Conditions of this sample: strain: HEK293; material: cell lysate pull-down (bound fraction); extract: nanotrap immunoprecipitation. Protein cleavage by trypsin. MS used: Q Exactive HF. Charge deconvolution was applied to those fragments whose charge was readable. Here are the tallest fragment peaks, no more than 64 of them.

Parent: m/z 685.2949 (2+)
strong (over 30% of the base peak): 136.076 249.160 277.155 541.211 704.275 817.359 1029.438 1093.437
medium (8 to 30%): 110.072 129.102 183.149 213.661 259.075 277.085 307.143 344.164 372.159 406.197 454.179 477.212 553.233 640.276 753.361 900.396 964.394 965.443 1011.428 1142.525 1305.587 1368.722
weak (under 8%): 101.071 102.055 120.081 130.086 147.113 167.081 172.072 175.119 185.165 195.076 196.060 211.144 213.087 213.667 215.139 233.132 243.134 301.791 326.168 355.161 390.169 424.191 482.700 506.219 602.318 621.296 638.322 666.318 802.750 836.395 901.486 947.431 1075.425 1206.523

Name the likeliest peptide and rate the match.
YLEM(+15.99)IYSM(+15.99)C(+57.02)K
Probability: 0.99

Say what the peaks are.
102.055 imm E | 129.102 y1-H2O | 130.086 y1-NH3 | 136.076 imm Y | 147.113 y1 | 215.139 internal-LE-CO | 243.134 internal-LE | 249.160 a2 | 259.075 internal-EM(+15.99)-H2O | 277.085 internal-EM(+15.99) | 277.155 b2 | 307.143 y2 | 372.159 internal-LEM(+15.99)-H2O | 390.169 internal-LEM(+15.99) | 406.197 b3 | 424.191 internal-M(+15.99)IY | 454.179 y3 | 477.212 y4-CH4SO | 482.700 y7^2 | 541.211 y4 | 553.233 b4 | 602.318 b5-CH4SO | 638.322 a5 | 640.276 y5-CH4SO | 666.318 b5 | 704.275 y5 | 753.361 y6-CH4SO | 817.359 y6 | 900.396 y7-CH4SO | 964.394 y7 | 1029.438 y8-CH4SO | 1075.425 y8-H2O | 1093.437 y8 | 1142.525 y9-CH4SO | 1206.523 y9

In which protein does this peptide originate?
Importin-7 (IPO7, O95373), residues 714 to 723.

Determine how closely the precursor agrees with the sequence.
Error -0.8 ppm vs. calculated m/z 685.2955.